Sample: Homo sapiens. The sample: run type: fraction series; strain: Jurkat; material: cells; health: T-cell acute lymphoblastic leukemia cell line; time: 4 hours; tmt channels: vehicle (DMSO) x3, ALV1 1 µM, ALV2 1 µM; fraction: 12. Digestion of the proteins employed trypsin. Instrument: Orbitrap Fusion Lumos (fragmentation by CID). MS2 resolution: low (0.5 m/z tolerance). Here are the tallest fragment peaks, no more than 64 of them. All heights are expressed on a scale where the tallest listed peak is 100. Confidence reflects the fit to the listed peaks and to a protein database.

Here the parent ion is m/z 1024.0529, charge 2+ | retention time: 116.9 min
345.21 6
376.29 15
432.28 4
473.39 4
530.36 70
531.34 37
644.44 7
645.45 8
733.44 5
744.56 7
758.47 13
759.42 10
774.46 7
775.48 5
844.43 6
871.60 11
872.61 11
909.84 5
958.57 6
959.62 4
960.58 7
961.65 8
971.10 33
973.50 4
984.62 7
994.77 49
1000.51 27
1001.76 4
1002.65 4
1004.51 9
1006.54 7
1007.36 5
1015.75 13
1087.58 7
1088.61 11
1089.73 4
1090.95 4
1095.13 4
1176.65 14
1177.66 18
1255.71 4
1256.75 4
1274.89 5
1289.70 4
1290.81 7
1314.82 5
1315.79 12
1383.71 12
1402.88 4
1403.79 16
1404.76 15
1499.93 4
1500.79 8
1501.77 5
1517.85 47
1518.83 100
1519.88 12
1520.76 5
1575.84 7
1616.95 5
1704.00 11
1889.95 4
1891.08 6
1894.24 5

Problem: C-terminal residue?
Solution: Lysine (K).

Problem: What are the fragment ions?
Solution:
376.29	y1 +K(tmt)
473.39	y2 +P
530.36	y3 +G
645.45	y4 +D
774.46	y5 +E
960.58	y7 +SV
1176.65	y9 +SE
1289.70	y10 +L
1403.79	y11 +N
345.21	b1 +(tmt)-D
432.28	b2 +S
644.44	b4 +VI
758.47	b5 +N
871.60	b6 +L
958.57	b7 +S
1087.58	b8 +E
1402.88	b11 +SVE
1517.85	b12 +D
1255.71	b10-H2O
1500.79	b12-NH3
959.62	b7 iso1
1404.76	y11 iso1
1501.77	b12-NH3 iso1

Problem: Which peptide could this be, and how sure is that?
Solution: (tmt)-DSVINLSESVEDGPK(tmt) (confident)

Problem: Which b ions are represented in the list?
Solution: b1, b2, b4, b5, b6, b7, b8, b11 and b12.

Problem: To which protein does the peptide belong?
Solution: Alpha-mannosidase 2 (MAN2A1, Q16706), residues 74 to 88.

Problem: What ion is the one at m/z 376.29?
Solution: That peak, m/z 376.29, is y1: the last residue (K), charge 1+.